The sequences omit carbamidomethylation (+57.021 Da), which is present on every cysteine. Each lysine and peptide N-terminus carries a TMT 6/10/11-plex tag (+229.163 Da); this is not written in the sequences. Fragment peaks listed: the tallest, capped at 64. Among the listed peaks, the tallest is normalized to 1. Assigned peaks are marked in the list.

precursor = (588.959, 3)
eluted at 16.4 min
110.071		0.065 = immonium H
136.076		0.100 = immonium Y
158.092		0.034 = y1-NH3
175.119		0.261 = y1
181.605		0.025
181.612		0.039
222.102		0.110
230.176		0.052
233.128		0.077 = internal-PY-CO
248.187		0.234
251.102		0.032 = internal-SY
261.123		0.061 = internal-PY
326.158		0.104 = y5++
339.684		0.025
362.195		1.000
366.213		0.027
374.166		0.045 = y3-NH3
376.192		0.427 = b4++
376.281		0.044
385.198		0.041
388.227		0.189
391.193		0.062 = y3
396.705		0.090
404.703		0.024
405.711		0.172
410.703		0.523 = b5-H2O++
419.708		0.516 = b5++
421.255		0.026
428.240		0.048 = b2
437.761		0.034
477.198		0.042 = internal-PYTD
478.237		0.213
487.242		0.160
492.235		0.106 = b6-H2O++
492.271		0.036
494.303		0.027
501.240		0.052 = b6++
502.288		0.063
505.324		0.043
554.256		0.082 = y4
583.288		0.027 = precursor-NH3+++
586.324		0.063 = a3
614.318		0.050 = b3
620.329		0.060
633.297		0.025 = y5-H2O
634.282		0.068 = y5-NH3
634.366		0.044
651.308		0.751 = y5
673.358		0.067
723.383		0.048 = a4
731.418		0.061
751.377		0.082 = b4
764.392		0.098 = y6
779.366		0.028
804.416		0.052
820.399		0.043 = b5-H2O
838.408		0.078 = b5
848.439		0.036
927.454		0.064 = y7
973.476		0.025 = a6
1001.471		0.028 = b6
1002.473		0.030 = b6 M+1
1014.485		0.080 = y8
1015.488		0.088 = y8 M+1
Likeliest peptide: Q(-17.03)SWHSYIPYTDR, medium

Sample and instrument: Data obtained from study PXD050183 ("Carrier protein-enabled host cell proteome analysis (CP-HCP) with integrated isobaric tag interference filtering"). Source organism: Escherichia coli. The study tests how a high-abundance recombinant protein (BSA) interferes with quantification of E. coli host cell proteins in TMT-multiplexed carrier-proteome experiments. It compares MS2 and MS3 (SPS with real-time search) acquisition methods and introduces an interference detection channel to flag co-isolation and co-fragmentation. Sample details: strain: DH5-alpha; material: cell lysate digest; medium: LB broth. Digest: trypsin. Acquired on Orbitrap Fusion with HCD.